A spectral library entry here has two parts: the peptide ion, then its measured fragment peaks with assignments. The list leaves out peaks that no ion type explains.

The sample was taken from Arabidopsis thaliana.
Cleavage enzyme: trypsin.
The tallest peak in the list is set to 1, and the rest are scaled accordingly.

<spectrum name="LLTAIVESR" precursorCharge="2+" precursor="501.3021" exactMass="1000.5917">
<peak_list>
  <p x="145.097" RelativeIntensity="0.037" annotation="int(TA-CO)"/>
  <p x="158.092" RelativeIntensity="0.043" annotation="y1-NH3"/>
  <p x="173.092" RelativeIntensity="0.058" annotation="int(TA)"/>
  <p x="175.118" RelativeIntensity="0.099" annotation="y1"/>
  <p x="199.180" RelativeIntensity="0.467" annotation="a2"/>
  <p x="227.175" RelativeIntensity="0.175" annotation="b2"/>
  <p x="262.149" RelativeIntensity="0.146" annotation="y2"/>
  <p x="310.214" RelativeIntensity="0.056" annotation="b3-H2O"/>
  <p x="381.246" RelativeIntensity="0.077" annotation="b4-H2O"/>
  <p x="391.192" RelativeIntensity="0.116" annotation="y3"/>
  <p x="435.756" RelativeIntensity="0.064" annotation="y8-H2O 2+"/>
  <p x="473.233" RelativeIntensity="0.067" annotation="y4-NH3"/>
  <p x="490.258" RelativeIntensity="0.247" annotation="y4"/>
  <p x="603.340" RelativeIntensity="0.368" annotation="y5"/>
  <p x="674.381" RelativeIntensity="0.270" annotation="y6"/>
  <p x="775.425" RelativeIntensity="1.000" annotation="y7"/>
  <p x="888.510" RelativeIntensity="0.076" annotation="y8"/>
</peak_list>
</spectrum>
Estimated probability: 0.99

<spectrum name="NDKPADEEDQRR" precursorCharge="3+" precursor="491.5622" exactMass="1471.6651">
<peak_list>
  <p x="175.120" RelativeIntensity="0.057" annotation="y1"/>
  <p x="202.082" RelativeIntensity="0.014" annotation="a2"/>
  <p x="230.077" RelativeIntensity="0.024" annotation="b2"/>
  <p x="230.142" RelativeIntensity="0.110" annotation="y3 2+"/>
  <p x="287.657" RelativeIntensity="0.011" annotation="y4 2+"/>
  <p x="341.144" RelativeIntensity="0.015" annotation="b3-NH3"/>
  <p x="372.508" RelativeIntensity="0.012" annotation="y9 3+"/>
  <p x="415.206" RelativeIntensity="0.018" annotation="y10 3+"/>
  <p x="416.697" RelativeIntensity="0.124" annotation="y6 2+"/>
  <p x="459.279" RelativeIntensity="0.017" annotation="y3"/>
  <p x="474.215" RelativeIntensity="0.029" annotation="y7 2+"/>
  <p x="485.887" RelativeIntensity="0.031" annotation="parent-NH3 3+"/>
  <p x="509.731" RelativeIntensity="0.062" annotation="y8 2+"/>
  <p x="549.747" RelativeIntensity="0.021" annotation="y9-NH3 2+"/>
  <p x="558.257" RelativeIntensity="1.000" annotation="y9 2+"/>
  <p x="622.304" RelativeIntensity="0.129" annotation="y10 2+"/>
  <p x="657.237" RelativeIntensity="0.016" annotation="int(PADEED)"/>
  <p x="679.815" RelativeIntensity="0.057" annotation="y11 2+"/>
</peak_list>
</spectrum>
Estimated probability: 0.99

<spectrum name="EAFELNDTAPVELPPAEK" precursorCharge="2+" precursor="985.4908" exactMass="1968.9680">
<peak_list>
  <p x="147.113" RelativeIntensity="0.024" annotation="y1"/>
  <p x="173.092" RelativeIntensity="0.015" annotation="a2"/>
  <p x="201.087" RelativeIntensity="0.081" annotation="b2"/>
  <p x="258.143" RelativeIntensity="0.026" annotation="y2-H2O"/>
  <p x="277.118" RelativeIntensity="0.116" annotation="int(FE)"/>
  <p x="298.140" RelativeIntensity="0.023" annotation="int(PAE)"/>
  <p x="326.171" RelativeIntensity="0.025" annotation="int(PVE)"/>
  <p x="330.143" RelativeIntensity="0.057" annotation="b3-H2O"/>
  <p x="348.158" RelativeIntensity="0.080" annotation="b3"/>
  <p x="390.202" RelativeIntensity="0.028" annotation="int(FEL)"/>
  <p x="395.190" RelativeIntensity="0.036" annotation="int(PPAE)"/>
  <p x="439.255" RelativeIntensity="0.036" annotation="int(PVEL)"/>
  <p x="444.247" RelativeIntensity="0.087" annotation="y4"/>
  <p x="459.186" RelativeIntensity="0.066" annotation="b4-H2O"/>
  <p x="477.197" RelativeIntensity="0.088" annotation="b4"/>
  <p x="523.287" RelativeIntensity="0.068" annotation="y5-H2O"/>
  <p x="541.297" RelativeIntensity="1.000" annotation="y5"/>
  <p x="572.271" RelativeIntensity="0.028" annotation="b5-H2O"/>
  <p x="590.284" RelativeIntensity="0.025" annotation="b5"/>
  <p x="654.380" RelativeIntensity="0.118" annotation="y6"/>
  <p x="783.428" RelativeIntensity="0.059" annotation="y7"/>
  <p x="819.352" RelativeIntensity="0.014" annotation="b7"/>
  <p x="902.386" RelativeIntensity="0.023" annotation="b8-H2O"/>
  <p x="973.435" RelativeIntensity="0.052" annotation="b9-H2O"/>
  <p x="979.547" RelativeIntensity="0.497" annotation="y9"/>
  <p x="991.447" RelativeIntensity="0.029" annotation="b9"/>
  <p x="1050.588" RelativeIntensity="0.181" annotation="y10"/>
  <p x="1151.634" RelativeIntensity="0.116" annotation="y11"/>
  <p x="1266.651" RelativeIntensity="0.117" annotation="y12"/>
  <p x="1363.667" RelativeIntensity="0.043" annotation="y13-NH3"/>
  <p x="1380.700" RelativeIntensity="0.281" annotation="y13"/>
  <p x="1493.780" RelativeIntensity="0.141" annotation="y14"/>
  <p x="1622.812" RelativeIntensity="0.025" annotation="y15"/>
</peak_list>
</spectrum>
Estimated probability: 0.99

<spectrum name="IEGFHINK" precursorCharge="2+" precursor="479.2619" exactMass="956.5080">
<peak_list>
  <p x="147.113" RelativeIntensity="0.174" annotation="y1"/>
  <p x="215.139" RelativeIntensity="0.649" annotation="a2"/>
  <p x="223.155" RelativeIntensity="0.066" annotation="int(HI-CO)"/>
  <p x="243.134" RelativeIntensity="0.327" annotation="b2"/>
  <p x="251.150" RelativeIntensity="0.078" annotation="int(HI)"/>
  <p x="261.156" RelativeIntensity="0.176" annotation="y2"/>
  <p x="300.156" RelativeIntensity="0.077" annotation="b3"/>
  <p x="342.155" RelativeIntensity="0.670" annotation="int(GFH)"/>
  <p x="358.198" RelativeIntensity="0.050" annotation="y6 2+"/>
  <p x="365.194" RelativeIntensity="0.049" annotation="int(HIN)"/>
  <p x="374.238" RelativeIntensity="0.057" annotation="y3"/>
  <p x="413.713" RelativeIntensity="0.291" annotation="y7-H2O 2+"/>
  <p x="422.718" RelativeIntensity="0.047" annotation="y7 2+"/>
  <p x="455.239" RelativeIntensity="0.350" annotation="int(GFHI)"/>
  <p x="471.201" RelativeIntensity="0.339" annotation="int(EGFH)"/>
  <p x="511.299" RelativeIntensity="0.259" annotation="y4"/>
  <p x="556.289" RelativeIntensity="0.182" annotation="a5"/>
  <p x="566.272" RelativeIntensity="0.058" annotation="b5-H2O"/>
  <p x="584.280" RelativeIntensity="0.321" annotation="b5"/>
  <p x="715.390" RelativeIntensity="1.000" annotation="y6"/>
  <p x="826.414" RelativeIntensity="0.309" annotation="y7-H2O"/>
  <p x="844.431" RelativeIntensity="0.958" annotation="y7"/>
</peak_list>
</spectrum>
Estimated probability: 0.99

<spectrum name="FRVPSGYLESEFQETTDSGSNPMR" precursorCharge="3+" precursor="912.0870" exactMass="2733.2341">
<peak_list>
  <p x="175.118" RelativeIntensity="0.083" annotation="y1"/>
  <p x="185.092" RelativeIntensity="0.045" annotation="int(PS)"/>
  <p x="199.071" RelativeIntensity="0.071" annotation="int(ES-H2O)"/>
  <p x="217.083" RelativeIntensity="0.104" annotation="int(ES)"/>
  <p x="258.108" RelativeIntensity="0.076" annotation="int(QE)"/>
  <p x="276.134" RelativeIntensity="0.183" annotation="int(FQ)"/>
  <p x="287.151" RelativeIntensity="0.057" annotation="b2-NH3"/>
  <p x="304.177" RelativeIntensity="0.078" annotation="b2"/>
  <p x="386.182" RelativeIntensity="0.070" annotation="y3-NH3"/>
  <p x="405.175" RelativeIntensity="0.099" annotation="int(EFQ)"/>
  <p x="460.753" RelativeIntensity="0.082" annotation="b8 2+"/>
  <p x="517.255" RelativeIntensity="0.127" annotation="y4"/>
  <p x="525.275" RelativeIntensity="0.179" annotation="b9 2+"/>
  <p x="559.786" RelativeIntensity="0.110" annotation="b10-H2O 2+"/>
  <p x="568.790" RelativeIntensity="0.098" annotation="b10 2+"/>
  <p x="604.288" RelativeIntensity="0.098" annotation="y5"/>
  <p x="624.308" RelativeIntensity="0.154" annotation="b11-H2O 2+"/>
  <p x="633.311" RelativeIntensity="0.143" annotation="b11 2+"/>
  <p x="652.781" RelativeIntensity="0.119" annotation="y12-H2O 2+"/>
  <p x="661.306" RelativeIntensity="0.354" annotation="y6"/>
  <p x="706.846" RelativeIntensity="0.121" annotation="b12 2+"/>
  <p x="748.341" RelativeIntensity="0.689" annotation="y7"/>
  <p x="762.368" RelativeIntensity="0.045" annotation="b13-NH3 2+"/>
  <p x="770.873" RelativeIntensity="0.143" annotation="b13 2+"/>
  <p x="779.419" RelativeIntensity="0.062" annotation="a7"/>
  <p x="807.416" RelativeIntensity="0.412" annotation="b7"/>
  <p x="835.394" RelativeIntensity="0.195" annotation="b14 2+"/>
  <p x="845.360" RelativeIntensity="0.062" annotation="y8-H2O"/>
  <p x="863.367" RelativeIntensity="0.628" annotation="y8"/>
  <p x="876.911" RelativeIntensity="0.050" annotation="b15-H2O 2+"/>
  <p x="885.921" RelativeIntensity="0.095" annotation="b15 2+"/>
  <p x="892.501" RelativeIntensity="0.124" annotation="a8"/>
  <p x="920.502" RelativeIntensity="0.315" annotation="b8"/>
  <p x="927.440" RelativeIntensity="0.074" annotation="b16-H2O 2+"/>
  <p x="946.411" RelativeIntensity="0.049" annotation="y9-H2O"/>
  <p x="964.415" RelativeIntensity="0.791" annotation="y9"/>
  <p x="1049.543" RelativeIntensity="0.534" annotation="b9"/>
  <p x="1065.461" RelativeIntensity="0.927" annotation="y10"/>
  <p x="1118.564" RelativeIntensity="0.116" annotation="b10-H2O"/>
  <p x="1136.573" RelativeIntensity="0.213" annotation="b10"/>
  <p x="1176.495" RelativeIntensity="0.189" annotation="y11-H2O"/>
  <p x="1194.505" RelativeIntensity="0.802" annotation="y11"/>
  <p x="1237.620" RelativeIntensity="0.186" annotation="a11"/>
  <p x="1265.616" RelativeIntensity="1.000" annotation="b11"/>
  <p x="1305.541" RelativeIntensity="0.216" annotation="y12-NH3"/>
  <p x="1322.565" RelativeIntensity="0.389" annotation="y12"/>
  <p x="1384.693" RelativeIntensity="0.108" annotation="a12"/>
  <p x="1412.684" RelativeIntensity="0.464" annotation="b12"/>
  <p x="1469.631" RelativeIntensity="0.255" annotation="y13"/>
  <p x="1512.749" RelativeIntensity="0.047" annotation="a13"/>
  <p x="1540.743" RelativeIntensity="0.224" annotation="b13"/>
  <p x="1669.776" RelativeIntensity="0.234" annotation="b14"/>
</peak_list>
</spectrum>
Estimated probability: 0.99